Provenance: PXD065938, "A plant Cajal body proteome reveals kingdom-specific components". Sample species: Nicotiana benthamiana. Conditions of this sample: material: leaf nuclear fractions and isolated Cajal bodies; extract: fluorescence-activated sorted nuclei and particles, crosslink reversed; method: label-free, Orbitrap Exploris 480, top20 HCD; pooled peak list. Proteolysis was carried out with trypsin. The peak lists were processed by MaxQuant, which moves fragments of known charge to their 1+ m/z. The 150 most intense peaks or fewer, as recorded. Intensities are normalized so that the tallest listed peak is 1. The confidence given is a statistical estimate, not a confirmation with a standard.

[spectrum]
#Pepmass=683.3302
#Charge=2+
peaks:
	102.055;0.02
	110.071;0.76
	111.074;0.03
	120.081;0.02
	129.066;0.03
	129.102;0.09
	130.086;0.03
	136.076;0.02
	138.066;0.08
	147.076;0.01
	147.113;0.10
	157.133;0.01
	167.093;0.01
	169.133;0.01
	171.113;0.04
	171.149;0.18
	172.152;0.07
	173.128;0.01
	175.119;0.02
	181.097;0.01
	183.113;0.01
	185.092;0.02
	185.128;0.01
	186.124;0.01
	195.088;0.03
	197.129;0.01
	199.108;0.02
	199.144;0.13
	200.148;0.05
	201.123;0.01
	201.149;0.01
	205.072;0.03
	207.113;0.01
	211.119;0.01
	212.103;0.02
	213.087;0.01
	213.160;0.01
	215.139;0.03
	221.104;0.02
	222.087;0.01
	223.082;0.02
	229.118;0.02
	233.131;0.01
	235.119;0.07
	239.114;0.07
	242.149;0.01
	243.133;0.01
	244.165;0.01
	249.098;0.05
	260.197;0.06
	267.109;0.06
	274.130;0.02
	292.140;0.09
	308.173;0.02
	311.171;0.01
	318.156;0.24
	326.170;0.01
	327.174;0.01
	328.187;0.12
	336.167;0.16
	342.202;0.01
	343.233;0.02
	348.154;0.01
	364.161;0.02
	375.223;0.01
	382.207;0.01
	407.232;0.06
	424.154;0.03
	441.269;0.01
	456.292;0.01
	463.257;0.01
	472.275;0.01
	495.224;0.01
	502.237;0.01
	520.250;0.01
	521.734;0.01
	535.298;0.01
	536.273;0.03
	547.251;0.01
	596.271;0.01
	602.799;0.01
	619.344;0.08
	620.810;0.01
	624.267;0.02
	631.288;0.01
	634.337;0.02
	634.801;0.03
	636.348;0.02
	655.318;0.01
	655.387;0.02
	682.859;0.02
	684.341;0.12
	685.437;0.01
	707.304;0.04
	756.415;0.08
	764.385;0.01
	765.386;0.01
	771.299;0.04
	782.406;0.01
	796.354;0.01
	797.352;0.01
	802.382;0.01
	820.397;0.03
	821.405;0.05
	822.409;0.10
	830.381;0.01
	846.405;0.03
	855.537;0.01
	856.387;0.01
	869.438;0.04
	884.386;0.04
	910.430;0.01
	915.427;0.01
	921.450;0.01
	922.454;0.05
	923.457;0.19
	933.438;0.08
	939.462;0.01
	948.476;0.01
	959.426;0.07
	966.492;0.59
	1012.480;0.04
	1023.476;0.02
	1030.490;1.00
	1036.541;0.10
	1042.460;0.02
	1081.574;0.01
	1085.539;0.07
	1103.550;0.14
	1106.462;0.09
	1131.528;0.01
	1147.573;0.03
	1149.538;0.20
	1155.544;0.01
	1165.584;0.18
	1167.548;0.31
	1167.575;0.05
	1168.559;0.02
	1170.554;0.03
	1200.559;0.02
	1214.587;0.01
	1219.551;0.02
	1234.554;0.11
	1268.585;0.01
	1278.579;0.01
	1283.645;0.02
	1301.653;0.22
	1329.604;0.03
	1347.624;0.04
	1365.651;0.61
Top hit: PTHPSYFEM(ox)IK
Match probability: 0.99
PTMs: oxidation on M9
Molecular formula: C63H92N14O18S
Error: +1.7 ppm
Cleavages seen: 9 of 10
Termini: one end was not made by the enzyme
Order not fixed by the main ion series: Y6-F7
Marked peaks: 147.11: y1, 260.20: y2, 407.23: y3, 536.27: y4, 846.41: y6, 933.44: y7, 1030.49: y8, 1167.55: y9, 634.80: y10^2, 199.11: b2, 336.17: b3, 520.25: b5, 830.38: b7, 959.43: b8, 1106.46: b9, 1219.55: b10, 129.10: y1-H2O, 130.09: y1-NH3, 343.23: y3-CH4SO, 472.28: y4-CH4SO, 619.34: y5-CH4SO, 782.41: y6-CH4SO, 869.44: y7-CH4SO, 915.43: y7-H2O, 966.49: y8-CH4SO, 1012.48: y8-H2O, 1103.55: y9-CH4SO, 1149.54: y9-H2O, 602.80: y10-CH4SO^2, 181.10: b2-H2O, 318.16: b3-H2O, 502.24: b5-H2O, 1042.46: b9-CH4SO, 1155.54: b10-CH4SO, 171.11: a2, 308.17: a3, 802.38: a7, 1365.65: precursor, 185.09: int PS, 211.12: int TH-CO, 221.10: int TH-H2O, 235.12: int HP, 239.11: int TH, 348.15: int PSY, 424.15: int FEM(ox), 495.22: int PSYF, 624.27: int PSYFE, 771.30: int PSYFEM(ox), 102.06: immonium E, 110.07: immonium H, 120.08: immonium F, 136.08: immonium Y, 111.07: immonium H M+1, 1168.56: y9 M+1